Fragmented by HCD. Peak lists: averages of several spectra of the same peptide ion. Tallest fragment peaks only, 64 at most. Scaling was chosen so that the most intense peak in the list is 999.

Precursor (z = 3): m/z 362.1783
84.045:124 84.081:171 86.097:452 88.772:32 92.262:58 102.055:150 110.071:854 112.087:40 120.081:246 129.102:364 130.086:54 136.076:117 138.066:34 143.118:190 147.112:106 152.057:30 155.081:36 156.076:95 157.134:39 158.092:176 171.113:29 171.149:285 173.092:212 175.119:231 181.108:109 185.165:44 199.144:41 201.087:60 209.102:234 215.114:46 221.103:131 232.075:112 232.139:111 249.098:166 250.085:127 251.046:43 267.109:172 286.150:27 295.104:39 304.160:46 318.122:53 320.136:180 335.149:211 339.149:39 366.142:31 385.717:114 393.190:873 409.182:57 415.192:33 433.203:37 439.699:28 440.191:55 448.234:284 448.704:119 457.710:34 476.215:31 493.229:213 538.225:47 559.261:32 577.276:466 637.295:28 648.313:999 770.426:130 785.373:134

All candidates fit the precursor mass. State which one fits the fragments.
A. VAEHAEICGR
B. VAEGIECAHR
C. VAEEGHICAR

A

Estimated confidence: almost certain, 99%
Identified fragments: {"84.045": "imm E-H2O", "86.097": "imm L/I", "102.055": "imm E", "110.071": "imm H", "112.087": "imm R-NH3", "143.118": "a2", "158.092": "y1-NH3", "171.113": "b2", "173.092": "internal AE-CO", "175.119": "y1", "181.108": "internal HA-CO", "201.087": "internal AE", "209.102": "internal HA", "215.114": "y2-NH3", "232.139": "y2", "249.098": "internal EH-H2O", "267.109": "internal EH", "318.122": "y3-NH3", "335.149": "y3", "393.190": "y7^2", "409.182": "internal AEHA", "448.234": "y4", "448.704": "y8-H2O^2", "457.710": "y8^2", "493.229": "y9^2", "559.261": "y5-H2O", "577.276": "y5", "637.295": "b6", "648.313": "y6", "785.373": "y7"}